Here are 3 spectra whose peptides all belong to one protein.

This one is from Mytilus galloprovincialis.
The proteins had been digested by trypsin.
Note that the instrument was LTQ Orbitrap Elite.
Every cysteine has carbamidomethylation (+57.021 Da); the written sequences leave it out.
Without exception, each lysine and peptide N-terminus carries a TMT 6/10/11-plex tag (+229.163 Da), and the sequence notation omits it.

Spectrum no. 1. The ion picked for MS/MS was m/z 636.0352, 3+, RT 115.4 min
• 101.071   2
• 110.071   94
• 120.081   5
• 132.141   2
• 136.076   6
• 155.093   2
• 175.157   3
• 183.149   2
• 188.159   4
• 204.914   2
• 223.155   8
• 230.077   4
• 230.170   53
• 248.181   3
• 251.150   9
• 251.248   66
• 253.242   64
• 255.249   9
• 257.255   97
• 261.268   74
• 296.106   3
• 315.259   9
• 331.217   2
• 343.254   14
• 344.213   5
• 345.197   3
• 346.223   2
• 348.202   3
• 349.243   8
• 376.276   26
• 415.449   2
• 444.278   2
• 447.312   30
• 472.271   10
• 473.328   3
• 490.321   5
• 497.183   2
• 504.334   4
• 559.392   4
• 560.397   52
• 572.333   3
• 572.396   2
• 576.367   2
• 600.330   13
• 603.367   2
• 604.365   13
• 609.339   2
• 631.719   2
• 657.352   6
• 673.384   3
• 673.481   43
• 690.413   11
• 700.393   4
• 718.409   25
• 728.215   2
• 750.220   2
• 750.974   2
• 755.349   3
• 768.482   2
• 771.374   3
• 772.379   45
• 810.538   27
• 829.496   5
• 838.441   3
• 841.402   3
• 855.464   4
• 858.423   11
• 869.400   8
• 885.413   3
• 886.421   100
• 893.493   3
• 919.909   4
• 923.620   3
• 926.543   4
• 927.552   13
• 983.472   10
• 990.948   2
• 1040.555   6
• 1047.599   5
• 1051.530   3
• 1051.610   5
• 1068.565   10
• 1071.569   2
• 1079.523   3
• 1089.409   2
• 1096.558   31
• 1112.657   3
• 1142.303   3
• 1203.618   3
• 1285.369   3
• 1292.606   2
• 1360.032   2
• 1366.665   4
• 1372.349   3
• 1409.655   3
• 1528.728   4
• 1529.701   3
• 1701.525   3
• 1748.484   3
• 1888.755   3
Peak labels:
* 886.421 = b6
* 110.071 = imm. H
* 230.170 = intact tag
* 560.397 = y3
* 772.379 = b5
* 673.481 = y4
* 1096.558 = b8
* 447.312 = y2
* 810.538 = y5
* 376.276 = y1
* 600.330 = b3
* 858.423 = a6
* 1068.565 = a8
* 983.472 = b7
* 472.271 = b2
* 251.150 = int LH
* 223.155 = int LH-CO
* 869.400 = b6-NH3
* 657.352 = b4
* 344.213 = b1
* 230.077 = int DN
* 1079.523 = b8-NH3
* 348.202 = int PLH
* 572.333 = a3
* 755.349 = b5-NH3
* 923.620 = y6
* 101.071 = imm. Q
* 444.278 = a2
Possible peptides:
* NQQGDNPLHLLAK: confident

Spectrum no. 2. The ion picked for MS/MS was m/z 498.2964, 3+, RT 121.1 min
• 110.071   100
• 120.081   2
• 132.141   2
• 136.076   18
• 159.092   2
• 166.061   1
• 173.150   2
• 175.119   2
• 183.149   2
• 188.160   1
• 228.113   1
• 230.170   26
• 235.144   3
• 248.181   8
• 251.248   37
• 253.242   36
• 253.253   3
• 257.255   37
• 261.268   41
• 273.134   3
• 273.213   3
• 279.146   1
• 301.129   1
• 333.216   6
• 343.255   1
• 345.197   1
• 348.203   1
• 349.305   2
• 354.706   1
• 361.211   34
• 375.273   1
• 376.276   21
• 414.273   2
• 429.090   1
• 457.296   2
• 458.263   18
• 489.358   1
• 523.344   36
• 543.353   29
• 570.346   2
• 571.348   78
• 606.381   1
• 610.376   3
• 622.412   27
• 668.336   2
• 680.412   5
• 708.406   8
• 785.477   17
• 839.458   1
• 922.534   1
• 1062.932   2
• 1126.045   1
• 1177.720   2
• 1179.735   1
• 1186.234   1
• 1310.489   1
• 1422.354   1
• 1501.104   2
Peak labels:
* 110.071 = imm. H
* 571.348 = b3
* 523.344 = y2
* 361.211 = b1
* 543.353 = a3
* 622.412 = y3
* 230.170 = intact tag
* 376.276 = y1
* 136.076 = imm. Y
* 458.263 = b2
* 785.477 = y4
* 708.406 = b4
* 333.216 = a1
* 680.412 = a4
* 273.134 = int HY-CO
* 120.081 = imm. F
* 922.534 = y5
* 301.129 = int HY
* 348.203 = int PIH
* 354.706 = b4^2
Possible peptides:
* MPIHYVFK: confident

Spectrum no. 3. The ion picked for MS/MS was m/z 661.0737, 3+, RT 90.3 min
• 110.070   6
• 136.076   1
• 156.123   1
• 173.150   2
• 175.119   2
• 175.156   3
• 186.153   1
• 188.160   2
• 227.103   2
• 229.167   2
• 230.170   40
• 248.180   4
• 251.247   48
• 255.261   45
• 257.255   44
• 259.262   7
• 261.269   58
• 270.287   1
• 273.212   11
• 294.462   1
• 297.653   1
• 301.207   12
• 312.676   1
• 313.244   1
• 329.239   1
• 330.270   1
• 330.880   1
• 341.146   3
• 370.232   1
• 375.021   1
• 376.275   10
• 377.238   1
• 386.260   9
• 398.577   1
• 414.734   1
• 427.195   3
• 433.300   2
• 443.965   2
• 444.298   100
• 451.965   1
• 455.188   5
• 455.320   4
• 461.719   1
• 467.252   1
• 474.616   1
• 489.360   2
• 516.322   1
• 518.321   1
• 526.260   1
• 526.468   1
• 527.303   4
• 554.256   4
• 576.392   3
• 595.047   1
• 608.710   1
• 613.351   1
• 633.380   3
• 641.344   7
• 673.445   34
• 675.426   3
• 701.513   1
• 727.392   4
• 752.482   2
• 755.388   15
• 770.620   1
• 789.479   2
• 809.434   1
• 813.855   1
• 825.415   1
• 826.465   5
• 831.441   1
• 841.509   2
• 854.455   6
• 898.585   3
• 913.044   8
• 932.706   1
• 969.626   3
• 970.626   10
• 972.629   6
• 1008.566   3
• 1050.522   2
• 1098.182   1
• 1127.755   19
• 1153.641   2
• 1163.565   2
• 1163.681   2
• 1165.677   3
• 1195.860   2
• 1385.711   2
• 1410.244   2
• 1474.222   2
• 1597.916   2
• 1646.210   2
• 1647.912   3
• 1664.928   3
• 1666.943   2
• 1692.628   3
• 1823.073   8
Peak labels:
* 230.170 = intact tag
* 673.445 = y4
* 1127.755 = y6
* 755.388 = b5
* 301.207 = b1
* 273.212 = a1
* 376.275 = y1
* 641.344 = b4
* 854.455 = b6
* 826.465 = a6
* 727.392 = a5
* 527.303 = b3
* 576.392 = y3
* 489.360 = y2
* 613.351 = a4
Possible peptides:
* APENNVPKPSLK: confident

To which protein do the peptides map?
Poly [ADP-ribose] polymerase (MGAL_10B032600, A0A8B6CYA7).